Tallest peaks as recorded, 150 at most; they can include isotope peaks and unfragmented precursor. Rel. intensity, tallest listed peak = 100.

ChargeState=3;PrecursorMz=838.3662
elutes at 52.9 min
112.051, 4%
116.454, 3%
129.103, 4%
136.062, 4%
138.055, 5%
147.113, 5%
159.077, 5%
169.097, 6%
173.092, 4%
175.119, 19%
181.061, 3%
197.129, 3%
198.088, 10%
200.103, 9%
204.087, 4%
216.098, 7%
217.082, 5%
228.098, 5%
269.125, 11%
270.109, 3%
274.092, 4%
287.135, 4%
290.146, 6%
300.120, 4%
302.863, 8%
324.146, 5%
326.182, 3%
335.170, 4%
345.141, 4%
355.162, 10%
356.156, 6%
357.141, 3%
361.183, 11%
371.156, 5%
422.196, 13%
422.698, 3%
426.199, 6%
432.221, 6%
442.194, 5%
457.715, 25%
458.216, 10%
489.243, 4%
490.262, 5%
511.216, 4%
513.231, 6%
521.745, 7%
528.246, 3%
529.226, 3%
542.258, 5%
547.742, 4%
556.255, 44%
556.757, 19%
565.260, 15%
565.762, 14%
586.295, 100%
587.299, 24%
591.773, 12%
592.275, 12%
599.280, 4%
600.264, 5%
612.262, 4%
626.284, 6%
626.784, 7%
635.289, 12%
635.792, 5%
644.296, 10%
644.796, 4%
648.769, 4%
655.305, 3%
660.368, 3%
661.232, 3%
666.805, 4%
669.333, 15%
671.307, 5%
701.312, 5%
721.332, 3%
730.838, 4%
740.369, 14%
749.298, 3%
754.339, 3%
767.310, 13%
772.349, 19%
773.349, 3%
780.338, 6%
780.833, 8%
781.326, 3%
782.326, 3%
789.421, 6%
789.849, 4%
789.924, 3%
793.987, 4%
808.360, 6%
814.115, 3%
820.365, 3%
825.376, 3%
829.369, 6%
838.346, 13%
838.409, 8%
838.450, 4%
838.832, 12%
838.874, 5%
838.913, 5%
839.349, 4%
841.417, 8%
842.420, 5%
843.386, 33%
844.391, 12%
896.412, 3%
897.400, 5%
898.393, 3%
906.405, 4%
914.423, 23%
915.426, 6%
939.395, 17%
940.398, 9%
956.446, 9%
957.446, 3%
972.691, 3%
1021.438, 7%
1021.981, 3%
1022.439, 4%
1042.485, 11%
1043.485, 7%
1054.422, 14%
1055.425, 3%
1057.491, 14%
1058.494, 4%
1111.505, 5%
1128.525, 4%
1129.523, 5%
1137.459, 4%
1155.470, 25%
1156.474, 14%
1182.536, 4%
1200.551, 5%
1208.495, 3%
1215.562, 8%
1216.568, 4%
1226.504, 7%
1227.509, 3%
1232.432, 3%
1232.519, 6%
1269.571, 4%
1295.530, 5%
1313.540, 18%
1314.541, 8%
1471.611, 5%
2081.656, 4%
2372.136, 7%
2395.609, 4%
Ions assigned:
y1 +R: 175.12
y2 +D: 290.15
y3 +A: 361.18
y4 +A: 432.22
y5 +G: 489.24
y6 +P: 586.30
y7 +T[Phospho]: 767.31
y9 +TA: 939.40
y10 +D: 1054.42
y11 +T: 1155.47
y12 +A: 1226.50
y13 +S: 1313.54
y15 +SA: 1471.61
b2 +AP: 169.10
b4 +EQ: 426.20
b5 +S: 513.23
b6 +S: 600.26
b7 +T: 701.31
b8 +A: 772.35
b9 +A: 843.39
b10 +A: 914.42
b11 +Q: 1042.49
b12 +S: 1129.52
b13 +A: 1200.55
y7-H3PO4: 669.33
y7-H2O: 749.30
y7-H3PO4 2+: 335.17
y8-H3PO4: 740.37
y9-H3PO4: 841.42
y10-H3PO4: 956.45
y11-H3PO4: 1057.49
y11-H2O: 1137.46
y12-H3PO4: 1128.53
y12-H2O: 1208.50
y13-H3PO4: 1215.56
y13-H2O: 1295.53
b8-H2O: 754.34
b9-H2O: 825.38
b10-H2O: 896.41
b10-NH3: 897.40
b12-H2O: 1111.51
b13-H2O: 1182.54
b14-H2O: 1269.57
SA internal: 159.08
TA internal: 173.09
QS-H2O internal: 198.09
AQ internal: 200.10
QS internal: 216.10
TD internal: 217.08
AQS-H2O internal: 269.13
AQS internal: 287.14
EQS internal: 345.14
PEQ internal: 355.16
PEQS internal: 442.19
PEQSS internal: 529.23
y6 isotope: 587.30
b8 isotope: 773.35
y9-H3PO4 isotope: 842.42
b9 isotope: 844.39
b10 isotope: 915.43
y9 isotope: 940.40
y10-H3PO4 isotope: 957.45
b11 isotope: 1043.49
y10 isotope: 1055.43
y11-H3PO4 isotope: 1058.49
y11 isotope: 1156.47
y13-H3PO4 isotope: 1216.57
y12 isotope: 1227.51
y13 isotope: 1314.54
Proposed sequence: APEQSSTAAAQSASATDTAT[Phospho]PGAADR (near certain)
Mods: phosphorylation on T20; Calculated mass: 2512.0715 Da; Mass error: +2.1 ppm; Explained intensity: 56%; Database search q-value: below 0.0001; Taxon: Homo sapiens

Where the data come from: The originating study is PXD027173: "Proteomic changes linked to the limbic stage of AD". The sample analysed here came from Homo sapiens. Experimental condition: material: brain tissue, entorhinal cortex; clinical group: Alzheimer's disease (Braak stage III-IV); extract: Fe(III)-IMAC phosphopeptide enrichment. Proteolytic enzyme: trypsin. The fragmentation method was HCD, and the measurements were made on Q Exactive HF.